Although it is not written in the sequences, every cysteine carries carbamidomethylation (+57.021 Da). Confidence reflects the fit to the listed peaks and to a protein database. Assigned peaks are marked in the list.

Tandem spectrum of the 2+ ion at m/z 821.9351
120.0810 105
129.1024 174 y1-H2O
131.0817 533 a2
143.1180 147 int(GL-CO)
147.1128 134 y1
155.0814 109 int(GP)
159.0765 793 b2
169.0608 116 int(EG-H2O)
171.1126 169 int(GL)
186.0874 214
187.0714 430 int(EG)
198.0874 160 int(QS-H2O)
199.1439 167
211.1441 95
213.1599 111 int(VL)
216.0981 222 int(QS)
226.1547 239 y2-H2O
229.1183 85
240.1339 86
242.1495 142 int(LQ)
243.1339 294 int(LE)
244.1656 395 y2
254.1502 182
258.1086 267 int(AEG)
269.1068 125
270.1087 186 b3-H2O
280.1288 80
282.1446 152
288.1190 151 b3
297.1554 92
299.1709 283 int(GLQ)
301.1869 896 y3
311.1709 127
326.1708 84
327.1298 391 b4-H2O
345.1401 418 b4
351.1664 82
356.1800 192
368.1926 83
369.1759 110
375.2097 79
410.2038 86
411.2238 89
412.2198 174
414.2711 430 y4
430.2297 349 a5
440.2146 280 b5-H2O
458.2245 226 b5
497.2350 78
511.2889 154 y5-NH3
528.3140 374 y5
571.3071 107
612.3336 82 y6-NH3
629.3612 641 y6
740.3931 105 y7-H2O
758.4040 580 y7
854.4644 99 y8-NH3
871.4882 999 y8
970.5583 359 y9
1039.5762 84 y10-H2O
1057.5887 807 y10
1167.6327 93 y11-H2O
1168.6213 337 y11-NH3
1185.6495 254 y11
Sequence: SAEGLQSVLETNLGPK (high, 99%)
PTMs: none
Calculated monoisotopic mass: 1641.8574 Da
Share of listed intensity explained: 83%
Backbone bonds with an ion: 14 of 15
Neutral mass: 1641.856 Da
Peptide ends: one end was not made by the enzyme

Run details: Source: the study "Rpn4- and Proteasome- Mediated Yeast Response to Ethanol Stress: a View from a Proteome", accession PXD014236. The sample originates from Saccharomyces cerevisiae. Sample details: medium: YPD. The protease here was trypsin. MS/MS acquired on Q Exactive HF.